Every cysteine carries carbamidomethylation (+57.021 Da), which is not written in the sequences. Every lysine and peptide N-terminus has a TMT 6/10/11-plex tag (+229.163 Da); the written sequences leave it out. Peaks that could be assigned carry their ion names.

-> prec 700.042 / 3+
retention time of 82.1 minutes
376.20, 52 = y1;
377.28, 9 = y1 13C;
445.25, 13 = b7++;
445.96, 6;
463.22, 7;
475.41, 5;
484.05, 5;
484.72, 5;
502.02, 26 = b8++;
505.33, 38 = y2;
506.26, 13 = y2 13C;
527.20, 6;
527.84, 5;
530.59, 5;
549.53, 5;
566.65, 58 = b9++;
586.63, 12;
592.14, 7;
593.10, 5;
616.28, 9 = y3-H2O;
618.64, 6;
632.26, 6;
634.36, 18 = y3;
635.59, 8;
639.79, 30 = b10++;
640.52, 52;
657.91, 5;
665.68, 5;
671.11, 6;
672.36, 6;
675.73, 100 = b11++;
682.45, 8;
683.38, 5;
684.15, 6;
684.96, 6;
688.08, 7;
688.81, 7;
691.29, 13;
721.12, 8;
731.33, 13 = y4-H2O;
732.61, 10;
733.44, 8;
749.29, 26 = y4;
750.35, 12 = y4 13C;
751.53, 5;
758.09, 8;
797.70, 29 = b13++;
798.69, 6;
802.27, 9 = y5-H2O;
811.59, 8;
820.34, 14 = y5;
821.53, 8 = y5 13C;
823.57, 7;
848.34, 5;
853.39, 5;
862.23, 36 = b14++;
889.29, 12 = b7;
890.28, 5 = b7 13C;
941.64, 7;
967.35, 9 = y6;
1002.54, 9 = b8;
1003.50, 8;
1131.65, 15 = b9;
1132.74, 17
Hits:
#1 LAAFADALEFADEEK	high, 99%
Mods: only the fixed ones; Elemental formula: C90[13C]8H150N18[15N]2O30; Theoretical neutral mass: 2097.1036 Da; Backbone bonds with an ion: 8 of 14; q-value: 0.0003; From protein: Polynucleotide 5'-hydroxyl-kinase NOL9 (NOL9, Q5SY16); Position in protein: 471-485; Protein's organism: Homo sapiens; Neutral mass: 2097.104 Da; Residues whose order the peaks leave open: L1-A7

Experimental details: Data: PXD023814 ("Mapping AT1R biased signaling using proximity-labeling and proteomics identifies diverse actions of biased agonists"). The biological material was derived from Homo sapiens. Conditions of this sample: material: cells (streptavidin-enriched proximity-labeled proteins); genotype: doxycycline-inducible AT1R-APEX overexpression; extract: biotin-streptavidin enrichment; method: TMT multiplexed labeling, Orbitrap. Protease: trypsin. The peptide ions were fragmented by CID. Expect fragment mass errors of up to 0.5 m/z.